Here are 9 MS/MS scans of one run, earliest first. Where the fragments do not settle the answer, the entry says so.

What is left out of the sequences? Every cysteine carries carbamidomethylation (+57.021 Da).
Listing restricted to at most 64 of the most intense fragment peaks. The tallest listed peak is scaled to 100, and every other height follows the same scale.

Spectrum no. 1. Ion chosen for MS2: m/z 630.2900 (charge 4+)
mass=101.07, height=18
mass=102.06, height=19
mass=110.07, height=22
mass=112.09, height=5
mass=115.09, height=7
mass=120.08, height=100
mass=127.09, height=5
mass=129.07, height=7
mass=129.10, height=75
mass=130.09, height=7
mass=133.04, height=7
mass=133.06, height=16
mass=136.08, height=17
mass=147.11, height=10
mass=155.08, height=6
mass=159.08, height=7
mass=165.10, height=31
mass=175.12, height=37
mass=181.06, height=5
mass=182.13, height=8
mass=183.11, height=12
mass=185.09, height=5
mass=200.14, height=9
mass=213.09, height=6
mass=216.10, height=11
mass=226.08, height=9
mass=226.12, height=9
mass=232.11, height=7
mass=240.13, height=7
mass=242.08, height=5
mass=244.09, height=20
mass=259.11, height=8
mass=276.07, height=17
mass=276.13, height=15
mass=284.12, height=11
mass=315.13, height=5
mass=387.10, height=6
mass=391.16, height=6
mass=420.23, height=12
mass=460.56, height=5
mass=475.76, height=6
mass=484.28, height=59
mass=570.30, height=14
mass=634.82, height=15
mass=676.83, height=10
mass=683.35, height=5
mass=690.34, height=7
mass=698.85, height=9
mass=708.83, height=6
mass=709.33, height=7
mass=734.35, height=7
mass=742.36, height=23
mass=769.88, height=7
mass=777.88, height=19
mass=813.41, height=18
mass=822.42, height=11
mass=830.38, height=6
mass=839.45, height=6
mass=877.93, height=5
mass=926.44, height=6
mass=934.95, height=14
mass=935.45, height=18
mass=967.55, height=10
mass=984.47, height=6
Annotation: 175.12: y1 +R | 839.45: y7 | 420.23: y7(2+) | 967.55: y8 +K | 484.28: y8(2+) | 570.30: y10(2+) +GD | 634.82: y11(2+) +E | 698.85: y12(2+) +Q | 742.36: y13(2+) +S | 777.88: y14(2+) +A | 813.41: y15(2+) +A | 877.93: y16(2+) +E | 934.95: y17(2+) +N | 984.47: y18(2+) +V | 276.13: b2 +FQ | 391.16: b3 +D | 822.42: y7-NH3 | 475.76: y8-NH3(2+) | 690.34: y12-NH3(2+) | 926.44: y17-NH3(2+) | 259.11: b2-NH3 | 127.09: GP-CO internal | 155.08: GP internal | 159.08: AS internal | 216.10: SQ internal | 226.12: PQ internal | 244.09: QD internal | 276.07: DC internal | 315.13: NEA internal | 101.07: imm(Q) | 102.06: imm(E) | 112.09: imm(R-NH3) | 120.08: imm(F) | 133.04: imm(C(cam)) | 935.45: y17(2+) M+1
Call: FQDCVNEAASQEGDKPQGPRER [confident]

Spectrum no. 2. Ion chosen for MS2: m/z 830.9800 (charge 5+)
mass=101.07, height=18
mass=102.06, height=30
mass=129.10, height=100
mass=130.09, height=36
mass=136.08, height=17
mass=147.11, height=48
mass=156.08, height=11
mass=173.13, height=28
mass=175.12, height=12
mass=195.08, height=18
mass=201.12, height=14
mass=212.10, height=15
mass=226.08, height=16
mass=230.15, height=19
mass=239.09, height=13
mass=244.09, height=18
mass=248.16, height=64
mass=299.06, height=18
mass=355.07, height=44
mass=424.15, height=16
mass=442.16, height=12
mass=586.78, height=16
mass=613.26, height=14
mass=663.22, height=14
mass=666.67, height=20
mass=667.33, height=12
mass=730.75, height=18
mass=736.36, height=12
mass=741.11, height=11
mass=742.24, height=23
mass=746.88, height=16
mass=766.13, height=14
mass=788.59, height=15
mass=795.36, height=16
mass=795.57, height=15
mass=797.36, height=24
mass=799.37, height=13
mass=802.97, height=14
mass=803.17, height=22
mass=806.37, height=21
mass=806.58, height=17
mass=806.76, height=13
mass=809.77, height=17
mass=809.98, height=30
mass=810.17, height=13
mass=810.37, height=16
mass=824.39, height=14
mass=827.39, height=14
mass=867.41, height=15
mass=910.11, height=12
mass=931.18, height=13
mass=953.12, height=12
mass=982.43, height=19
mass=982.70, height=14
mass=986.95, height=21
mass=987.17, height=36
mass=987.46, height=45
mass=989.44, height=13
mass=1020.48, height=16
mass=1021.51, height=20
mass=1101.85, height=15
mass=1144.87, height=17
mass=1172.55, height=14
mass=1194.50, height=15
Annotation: 147.11: y1 +K | 248.16: y2 +T | 666.67: y16(3+) | 824.39: y20(3+) | 867.41: y21(3+) +E | 910.11: y22(3+) +K | 953.12: y23(3+) +E | 1020.48: y25(3+) +TT | 129.10: y1-H2O | 130.09: y1-NH3 | 230.15: y2-H2O | 827.39: prec-H2O(5+) | 101.07: imm(Q) | 102.06: imm(E) | 136.08: imm(Y)
Call: [Carbamyl]-M[Oxidation]QNDTAENETTEKEEKSESRQERYEIEETETVTK [possible]

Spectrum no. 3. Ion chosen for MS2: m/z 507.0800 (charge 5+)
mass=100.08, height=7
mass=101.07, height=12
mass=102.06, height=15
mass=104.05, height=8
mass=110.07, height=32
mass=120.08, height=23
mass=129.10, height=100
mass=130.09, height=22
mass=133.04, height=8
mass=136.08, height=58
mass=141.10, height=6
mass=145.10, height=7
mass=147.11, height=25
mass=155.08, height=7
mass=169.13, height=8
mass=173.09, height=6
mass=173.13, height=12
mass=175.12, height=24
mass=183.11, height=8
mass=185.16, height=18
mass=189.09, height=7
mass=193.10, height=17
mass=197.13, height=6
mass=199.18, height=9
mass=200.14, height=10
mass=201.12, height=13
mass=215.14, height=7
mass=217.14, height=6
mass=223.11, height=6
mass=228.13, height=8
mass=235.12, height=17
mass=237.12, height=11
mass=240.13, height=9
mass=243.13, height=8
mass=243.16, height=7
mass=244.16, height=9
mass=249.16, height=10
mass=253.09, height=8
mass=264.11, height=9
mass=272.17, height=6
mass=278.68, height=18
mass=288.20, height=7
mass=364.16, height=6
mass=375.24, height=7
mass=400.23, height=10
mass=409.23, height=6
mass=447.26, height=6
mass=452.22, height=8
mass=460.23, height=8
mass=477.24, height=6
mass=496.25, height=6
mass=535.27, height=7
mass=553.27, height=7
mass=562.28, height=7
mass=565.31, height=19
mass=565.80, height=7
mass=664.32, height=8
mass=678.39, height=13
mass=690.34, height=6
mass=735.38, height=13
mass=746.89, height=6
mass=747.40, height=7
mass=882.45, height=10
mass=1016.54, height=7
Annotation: 147.11: y1 +K | 447.26: y5 | 562.28: y6 +D | 690.34: y7 +Q | 1016.54: y10 +PTK | 565.31: y11(2+) +L | 746.89: y14(2+) +PHE | 400.23: b3 +RKD | 129.10: y1-H2O | 130.09: y1-NH3 | 101.07: imm(Q) | 102.06: imm(E) | 110.07: imm(H) | 747.40: y14(2+) M+1
Call: RKDLANLEVPHELPTKQDGSGVK [probable]

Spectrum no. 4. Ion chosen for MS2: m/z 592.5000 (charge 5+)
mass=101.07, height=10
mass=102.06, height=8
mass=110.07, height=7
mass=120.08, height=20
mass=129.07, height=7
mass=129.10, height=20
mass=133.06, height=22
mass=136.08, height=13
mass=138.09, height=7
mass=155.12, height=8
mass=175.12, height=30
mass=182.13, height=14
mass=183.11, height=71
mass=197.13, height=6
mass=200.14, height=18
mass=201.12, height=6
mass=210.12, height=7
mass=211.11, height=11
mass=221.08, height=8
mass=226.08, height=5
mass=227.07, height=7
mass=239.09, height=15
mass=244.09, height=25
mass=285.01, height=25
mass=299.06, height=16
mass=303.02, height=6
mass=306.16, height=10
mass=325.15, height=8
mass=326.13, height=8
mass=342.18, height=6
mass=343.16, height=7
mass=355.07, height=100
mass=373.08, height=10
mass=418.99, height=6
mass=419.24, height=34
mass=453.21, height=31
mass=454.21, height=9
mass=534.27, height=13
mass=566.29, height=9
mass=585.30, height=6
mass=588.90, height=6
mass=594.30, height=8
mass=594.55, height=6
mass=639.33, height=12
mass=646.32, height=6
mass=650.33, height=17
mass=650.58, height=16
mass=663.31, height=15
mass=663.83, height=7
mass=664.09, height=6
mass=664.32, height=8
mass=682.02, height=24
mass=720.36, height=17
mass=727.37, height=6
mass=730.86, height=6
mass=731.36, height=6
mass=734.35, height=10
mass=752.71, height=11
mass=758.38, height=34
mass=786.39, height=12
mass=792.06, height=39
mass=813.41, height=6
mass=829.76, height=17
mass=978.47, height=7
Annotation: 175.12: y1 +R | 306.16: y2 +M | 419.24: y3 +I | 210.12: y3(2+) | 534.27: y4 +D | 663.31: y5 +E | 734.35: y6 +A | 730.86: y12(2+) | 639.33: y16(3+) | 682.02: y17(3+) +K | 720.36: y18(3+) +D | 758.38: y19(3+) +N | 792.06: y20(3+) +T | 829.76: y21(3+) +L | 343.16: b3 +QVD | 211.11: b2-NH3 | 325.15: b3-H2O | 326.13: b3-NH3 | 453.21: b4-H2O | 566.29: b5-H2O | 101.07: a1 | 200.14: a2 | 588.90: prec-NH3(5+) | 244.09: DQ internal | 102.06: imm(E) | 731.36: y12(2+) M+1
Call: QVDQLTNDKARVEVERDNLAEDIMR selected as M+1 [likely]; alternatively QVDQLTN[Deamidated]DKARVEVERDNLAEDIMR [unlikely]; alternatively QVDQLTNDKARVEVERDN[Deamidated]LAEDIMR [unlikely]

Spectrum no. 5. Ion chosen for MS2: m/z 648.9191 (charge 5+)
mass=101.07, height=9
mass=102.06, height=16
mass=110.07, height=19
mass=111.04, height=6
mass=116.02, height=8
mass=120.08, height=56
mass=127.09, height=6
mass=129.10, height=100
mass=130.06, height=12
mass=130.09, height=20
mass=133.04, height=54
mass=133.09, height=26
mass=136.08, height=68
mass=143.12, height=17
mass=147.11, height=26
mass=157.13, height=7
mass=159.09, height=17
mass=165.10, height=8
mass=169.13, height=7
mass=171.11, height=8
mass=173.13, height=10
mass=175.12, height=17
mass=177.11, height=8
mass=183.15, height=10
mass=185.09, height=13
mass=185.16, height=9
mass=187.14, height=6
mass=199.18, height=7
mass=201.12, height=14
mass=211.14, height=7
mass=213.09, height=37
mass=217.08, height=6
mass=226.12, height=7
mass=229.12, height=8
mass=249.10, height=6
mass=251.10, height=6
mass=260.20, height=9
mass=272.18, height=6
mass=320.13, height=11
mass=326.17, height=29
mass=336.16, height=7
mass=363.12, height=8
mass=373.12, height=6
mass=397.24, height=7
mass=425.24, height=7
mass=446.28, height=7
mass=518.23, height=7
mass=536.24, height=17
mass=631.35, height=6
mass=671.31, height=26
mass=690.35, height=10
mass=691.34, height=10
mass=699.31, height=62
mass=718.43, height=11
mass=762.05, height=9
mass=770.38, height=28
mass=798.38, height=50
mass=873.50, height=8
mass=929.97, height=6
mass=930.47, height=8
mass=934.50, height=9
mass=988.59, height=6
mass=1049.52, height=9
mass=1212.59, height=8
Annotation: 147.11: y1 +K | 260.20: y2 +I | 446.28: y3 +W | 718.43: y6 +GSK | 934.50: y8 +TD | 1049.52: y9 +D | 1212.59: y10 +Y | 929.97: y15(2+) | 536.24: b4 | 699.31: b5 +Y | 798.38: b6 +V | 129.10: y1-H2O | 130.09: y1-NH3 | 518.23: b4-H2O | 102.06: a1 | 671.31: a5 | 770.38: a6 | 326.17: PDL internal | 373.12: CPD internal | 425.24: PDLV internal | 120.08: imm(F) | 133.04: imm(C(cam)) | 136.08: imm(Y) | 159.09: imm(W) | 930.47: y15(2+) M+1
Call: ERYSYVCPDLVKEFNKYDTDGSKWIK [probable]

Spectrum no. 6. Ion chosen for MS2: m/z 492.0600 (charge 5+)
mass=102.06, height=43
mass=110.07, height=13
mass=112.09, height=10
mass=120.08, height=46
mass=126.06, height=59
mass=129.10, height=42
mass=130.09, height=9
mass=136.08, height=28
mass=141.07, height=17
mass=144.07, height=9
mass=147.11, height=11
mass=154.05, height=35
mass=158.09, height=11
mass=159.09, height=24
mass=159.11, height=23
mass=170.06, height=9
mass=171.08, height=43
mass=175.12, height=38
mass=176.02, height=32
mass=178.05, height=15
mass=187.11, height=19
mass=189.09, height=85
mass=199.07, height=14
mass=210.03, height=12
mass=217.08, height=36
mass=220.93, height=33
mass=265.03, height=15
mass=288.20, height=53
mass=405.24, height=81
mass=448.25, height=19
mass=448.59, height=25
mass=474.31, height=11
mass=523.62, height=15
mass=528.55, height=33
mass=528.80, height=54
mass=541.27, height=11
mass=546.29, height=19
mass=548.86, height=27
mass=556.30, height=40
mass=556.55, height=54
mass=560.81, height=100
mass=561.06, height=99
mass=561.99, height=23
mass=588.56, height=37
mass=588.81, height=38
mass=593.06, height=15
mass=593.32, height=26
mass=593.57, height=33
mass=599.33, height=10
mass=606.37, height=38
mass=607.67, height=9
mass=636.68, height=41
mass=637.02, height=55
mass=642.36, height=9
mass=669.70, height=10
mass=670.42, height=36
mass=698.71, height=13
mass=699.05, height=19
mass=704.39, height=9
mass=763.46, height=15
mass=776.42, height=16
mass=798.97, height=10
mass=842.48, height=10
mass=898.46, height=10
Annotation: 175.12: y1 +R | 288.20: y2 +L | 546.29: y4 +EE | 405.24: y9(3+) | 448.25: y10(3+) +E | 523.62: y12(3+) +PE | 642.36: y15(3+) +SRL | 704.39: y17(3+) +SV | 217.08: b2 +SE | 158.09: y1-NH3 | 776.42: y12-NH3(2+) | 199.07: b2-H2O | 189.09: a2 | 102.06: imm(E) | 112.09: imm(R-NH3) | 448.59: y10(3+) M+1
Call: SEESVSRLPEEIRRLEEELR [probable]

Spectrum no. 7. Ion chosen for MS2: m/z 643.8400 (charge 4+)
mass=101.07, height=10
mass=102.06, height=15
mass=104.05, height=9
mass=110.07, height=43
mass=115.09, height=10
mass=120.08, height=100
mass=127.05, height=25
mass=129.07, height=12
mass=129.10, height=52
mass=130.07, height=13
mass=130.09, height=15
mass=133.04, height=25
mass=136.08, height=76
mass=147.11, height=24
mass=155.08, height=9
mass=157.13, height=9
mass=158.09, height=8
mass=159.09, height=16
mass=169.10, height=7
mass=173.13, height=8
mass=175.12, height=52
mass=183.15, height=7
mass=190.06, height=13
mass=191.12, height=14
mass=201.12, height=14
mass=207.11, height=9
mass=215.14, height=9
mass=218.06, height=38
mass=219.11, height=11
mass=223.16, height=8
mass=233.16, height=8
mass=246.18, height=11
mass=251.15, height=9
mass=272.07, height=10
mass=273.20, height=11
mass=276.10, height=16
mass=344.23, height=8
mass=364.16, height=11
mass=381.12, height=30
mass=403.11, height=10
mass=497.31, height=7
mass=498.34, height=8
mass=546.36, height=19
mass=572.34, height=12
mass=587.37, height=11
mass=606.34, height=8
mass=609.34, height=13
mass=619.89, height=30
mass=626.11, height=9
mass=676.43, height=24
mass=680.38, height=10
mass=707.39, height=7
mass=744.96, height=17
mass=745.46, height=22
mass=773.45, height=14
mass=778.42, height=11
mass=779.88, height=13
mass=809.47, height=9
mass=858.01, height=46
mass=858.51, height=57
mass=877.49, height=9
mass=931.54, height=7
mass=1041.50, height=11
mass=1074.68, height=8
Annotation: 175.12: y1 +R | 498.34: y4 +PII | 546.36: y10(2+) | 619.89: y11(2+) +F | 676.43: y12(2+) +I | 744.96: y13(2+) +H | 809.47: y14(2+) +E | 858.01: y15(2+) +P | 572.34: y15(3+) | 931.54: y16(2+) +F | 707.39: y19(3+) +GSN | 218.06: b2 +CG | 381.12: b3 +Y | 158.09: y1-NH3 | 1074.68: y10-NH3 | 133.04: a1 | 190.06: a2 | 101.07: AG-CO internal | 129.07: AG internal | 169.10: PA internal | 223.16: HI-CO internal | 251.15: HI internal | 364.16: PEH internal | 102.06: imm(E) | 110.07: imm(H) | 120.08: imm(F) | 136.08: imm(Y) | 745.46: y13(2+) M+1 | 858.51: y15(2+) M+1
Call: CGYAGSNFPEHIFPALVGRPIIR selected as M+1 [probable]

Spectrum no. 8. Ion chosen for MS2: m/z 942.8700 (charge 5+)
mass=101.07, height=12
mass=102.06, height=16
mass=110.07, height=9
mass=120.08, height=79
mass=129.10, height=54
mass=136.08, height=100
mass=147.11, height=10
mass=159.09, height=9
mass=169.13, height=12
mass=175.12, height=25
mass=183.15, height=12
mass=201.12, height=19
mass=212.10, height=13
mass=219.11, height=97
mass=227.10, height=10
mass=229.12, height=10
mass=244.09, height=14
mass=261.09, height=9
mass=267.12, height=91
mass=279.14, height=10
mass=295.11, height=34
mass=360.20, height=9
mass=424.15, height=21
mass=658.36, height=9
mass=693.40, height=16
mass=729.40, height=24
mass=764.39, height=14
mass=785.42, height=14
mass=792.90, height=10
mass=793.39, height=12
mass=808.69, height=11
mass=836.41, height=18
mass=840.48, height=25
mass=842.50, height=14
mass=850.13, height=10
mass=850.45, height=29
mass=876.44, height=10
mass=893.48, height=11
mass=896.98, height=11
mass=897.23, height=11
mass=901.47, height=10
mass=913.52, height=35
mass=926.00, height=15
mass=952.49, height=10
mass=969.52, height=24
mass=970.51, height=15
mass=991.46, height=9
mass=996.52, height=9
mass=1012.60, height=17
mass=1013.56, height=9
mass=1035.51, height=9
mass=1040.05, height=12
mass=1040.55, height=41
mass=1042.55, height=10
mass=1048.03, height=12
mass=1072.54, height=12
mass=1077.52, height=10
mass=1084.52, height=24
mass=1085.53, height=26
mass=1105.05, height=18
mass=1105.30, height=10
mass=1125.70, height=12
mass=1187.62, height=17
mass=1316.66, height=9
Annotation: 147.11: y1 +K | 693.40: y5 | 840.48: y6 +F | 969.52: y7 +E | 1040.55: y8 +A | 1187.62: y9 +F | 1316.66: y10 +E | 764.39: y12(2+) +PN | 792.90: y13(2+) +G | 836.41: y14(2+) +S | 295.11: b2 +YM | 424.15: b3 +E | 129.10: y1-H2O | 952.49: y7-NH3 | 267.12: a2 | 102.06: imm(E) | 120.08: imm(F) | 136.08: imm(Y)
Call: YMEVSGNLRDLYDDKDGLRKEELNAISGPNEFAEFYNRLK selected as M+1 [probable]

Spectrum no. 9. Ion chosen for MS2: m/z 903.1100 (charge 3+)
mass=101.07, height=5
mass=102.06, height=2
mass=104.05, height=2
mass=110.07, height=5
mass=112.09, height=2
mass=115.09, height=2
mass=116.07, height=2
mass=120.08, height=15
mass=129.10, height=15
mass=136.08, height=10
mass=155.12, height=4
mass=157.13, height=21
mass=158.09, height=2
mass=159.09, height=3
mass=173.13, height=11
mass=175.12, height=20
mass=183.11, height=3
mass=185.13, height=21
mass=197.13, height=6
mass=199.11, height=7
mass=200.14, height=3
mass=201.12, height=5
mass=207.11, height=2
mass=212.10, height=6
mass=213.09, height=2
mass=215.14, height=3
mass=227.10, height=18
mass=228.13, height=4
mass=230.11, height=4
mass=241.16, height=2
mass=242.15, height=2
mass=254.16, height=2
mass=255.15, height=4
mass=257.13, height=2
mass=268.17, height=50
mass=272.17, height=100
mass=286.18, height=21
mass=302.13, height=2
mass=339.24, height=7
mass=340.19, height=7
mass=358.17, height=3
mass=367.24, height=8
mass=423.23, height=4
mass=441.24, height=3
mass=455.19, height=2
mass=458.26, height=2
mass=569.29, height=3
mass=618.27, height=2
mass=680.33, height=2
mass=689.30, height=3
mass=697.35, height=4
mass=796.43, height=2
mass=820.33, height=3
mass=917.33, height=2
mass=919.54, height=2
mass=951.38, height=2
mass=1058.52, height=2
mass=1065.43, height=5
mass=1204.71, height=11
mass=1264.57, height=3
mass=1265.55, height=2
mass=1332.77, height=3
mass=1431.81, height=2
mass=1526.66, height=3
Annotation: 175.12: y1 +R | 272.17: y2 +P | 618.27: y5 +ACD | 689.30: y6 +A | 820.33: y7 +M | 951.38: y8 +M | 1065.43: y9 +N | 1264.57: y11 +AK | 1526.66: y13 +FD | 185.13: b2 +AL | 286.18: b3 +T | 158.09: y1-NH3 | 254.16: y2-H2O | 255.15: y2-NH3 | 268.17: b3-H2O | 367.24: b4-H2O | 157.13: a2 | 173.13: TV-CO internal | 183.11: TV-H2O internal | 197.13: VP internal | 199.11: PE-CO internal | 200.14: AK internal | 201.12: TV internal | 212.10: TQ-H2O internal | 213.09: DP internal | 215.14: LT internal | 227.10: PE internal | 228.13: QV internal | 230.11: TQ internal | 257.13: QQ internal | 358.17: TQQ internal | 441.24: PELT internal | 569.29: PELTQ internal | 697.35: PELTQQ internal | 101.07: imm(Q) | 102.06: imm(E) | 104.05: imm(M) | 112.09: imm(R-NH3) | 120.08: imm(F)
Call: ALTVPELTQQVFDAKNMMAACDPR selected as M+1 [probable]

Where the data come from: Sampled organism(s): Homo sapiens. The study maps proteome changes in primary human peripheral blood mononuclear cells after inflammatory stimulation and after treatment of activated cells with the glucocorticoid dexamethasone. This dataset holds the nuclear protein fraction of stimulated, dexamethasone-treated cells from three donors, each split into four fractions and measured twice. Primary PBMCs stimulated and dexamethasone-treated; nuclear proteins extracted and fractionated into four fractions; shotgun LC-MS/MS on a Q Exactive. Experimental condition: material: peripheral blood mononuclear cells; treatment: inflammatory stimulation plus dexamethasone; extract: nuclear proteins; method: Q Exactive LC-MS/MS. Cleaved with trypsin. Peptide fragmentation: HCD.